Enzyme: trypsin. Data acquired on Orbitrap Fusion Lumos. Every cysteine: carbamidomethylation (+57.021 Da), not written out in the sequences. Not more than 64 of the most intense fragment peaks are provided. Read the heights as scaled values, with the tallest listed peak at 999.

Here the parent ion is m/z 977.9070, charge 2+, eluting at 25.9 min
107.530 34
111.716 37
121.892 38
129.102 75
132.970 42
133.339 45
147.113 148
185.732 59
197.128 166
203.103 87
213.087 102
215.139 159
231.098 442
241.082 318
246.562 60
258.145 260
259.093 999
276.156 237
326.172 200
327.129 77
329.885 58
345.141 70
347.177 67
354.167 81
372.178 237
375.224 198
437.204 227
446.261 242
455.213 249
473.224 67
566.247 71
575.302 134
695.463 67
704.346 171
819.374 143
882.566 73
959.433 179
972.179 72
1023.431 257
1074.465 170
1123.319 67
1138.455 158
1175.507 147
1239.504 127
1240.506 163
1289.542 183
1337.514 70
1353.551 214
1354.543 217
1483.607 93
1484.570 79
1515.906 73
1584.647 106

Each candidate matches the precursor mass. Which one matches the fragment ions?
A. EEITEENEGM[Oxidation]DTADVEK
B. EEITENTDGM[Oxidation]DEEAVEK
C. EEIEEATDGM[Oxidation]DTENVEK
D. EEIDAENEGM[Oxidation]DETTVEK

Candidate B, EEITENTDGM[Oxidation]DEEAVEK.

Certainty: 99%
Peak labels:
m/z 147.11: y1 +K
m/z 276.16: y2 +E
m/z 375.22: y3 +V
m/z 446.26: y4 +A
m/z 575.30: y5 +E
m/z 704.35: y6 +E
m/z 819.37: y7 +D
m/z 1023.43: y9 +GM[Oxidation]
m/z 1138.46: y10 +D
m/z 1239.50: y11 +T
m/z 1353.55: y12 +N
m/z 259.09: b2 +EE
m/z 372.18: b3 +I
m/z 473.22: b4 +T
m/z 129.10: y1-H2O
m/z 258.15: y2-H2O
m/z 959.43: y9-CH4SO
m/z 1074.47: y10-CH4SO
m/z 1175.51: y11-CH4SO
m/z 1289.54: y12-CH4SO
m/z 241.08: b2-H2O
m/z 354.17: b3-H2O
m/z 455.21: b4-H2O
m/z 231.10: a2
m/z 197.13: internal IT-H2O
m/z 215.14: internal IT
m/z 327.13: internal TEN-H2O
m/z 345.14: internal TEN
m/z 1240.51: y11 13C
m/z 1354.54: y12 13C